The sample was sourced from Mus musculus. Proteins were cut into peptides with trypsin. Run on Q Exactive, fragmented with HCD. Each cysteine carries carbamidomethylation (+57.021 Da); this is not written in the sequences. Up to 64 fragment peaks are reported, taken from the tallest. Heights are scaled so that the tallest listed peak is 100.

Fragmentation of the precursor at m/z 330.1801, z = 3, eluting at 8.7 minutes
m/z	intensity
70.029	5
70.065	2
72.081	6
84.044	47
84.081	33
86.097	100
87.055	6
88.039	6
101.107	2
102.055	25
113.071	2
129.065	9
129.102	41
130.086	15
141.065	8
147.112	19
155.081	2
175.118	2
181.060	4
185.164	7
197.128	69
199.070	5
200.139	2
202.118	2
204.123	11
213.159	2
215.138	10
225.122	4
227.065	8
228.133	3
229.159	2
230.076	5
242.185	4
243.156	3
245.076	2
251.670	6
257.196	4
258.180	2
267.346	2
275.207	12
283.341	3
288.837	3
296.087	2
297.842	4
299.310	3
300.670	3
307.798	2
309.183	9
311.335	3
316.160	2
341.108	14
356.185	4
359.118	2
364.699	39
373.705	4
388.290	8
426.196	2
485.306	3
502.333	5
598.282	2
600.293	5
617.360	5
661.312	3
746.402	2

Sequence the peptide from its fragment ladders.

With a charge of 3+, the precursor at m/z 330.1801 amounts to 987.518 Da as a neutral molecule.

y-ion ladder, read starting at the C-terminus, from H2O plus a proton (19.018):
y1 147.112: +128.094 = K
y2 275.207: +128.095 = K
y3 388.290: +113.083 = L/I
y4 502.333: +114.043 = N
y5 617.360: +115.027 = D
y6 746.402: +129.042 = E
Step from the last y ion to MH+: 242.12 = maybe E + L/I, or K + N; order not shown

Together the steps give [242.12 Da]EDNLKK, with each open stretch written as its mass. Leu and Ile weigh the same, so both are written L.

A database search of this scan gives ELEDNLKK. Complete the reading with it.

- EL: calculated 242.127, observed 242.12
Whole peptide: calculated 987.524 Da, measured 987.518.

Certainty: 0.99
Annotated peaks: 84.044 is E-H2O immonium; 84.081 is K-NH3 immonium; 86.097 is L/I immonium; 87.055 is N immonium; 88.039 is D immonium; 101.107 is K immonium; 102.055 is a1; 129.102 is y1-H2O; 130.086 is y1-NH3; 147.112 is y1; 200.139 is NL-CO internal; 215.138 is a2; 225.122 is b2-H2O; 227.065 is ED-H2O internal; 228.133 is NL internal; 230.076 is DN internal; 242.185 is LK internal; 243.156 is y4-NH3++; 245.076 is ED internal; 251.670 is y4++; 257.196 is y2-H2O; 258.180 is y2-NH3; 275.207 is y2; 300.670 is y5-NH3++; 309.183 is y5++; 341.108 is EDN-H2O internal; 359.118 is EDN internal; 364.699 is y6-H2O++; 373.705 is y6++; 388.290 is y3; 485.306 is y4-NH3; 502.333 is y4; 617.360 is y5; 746.402 is y6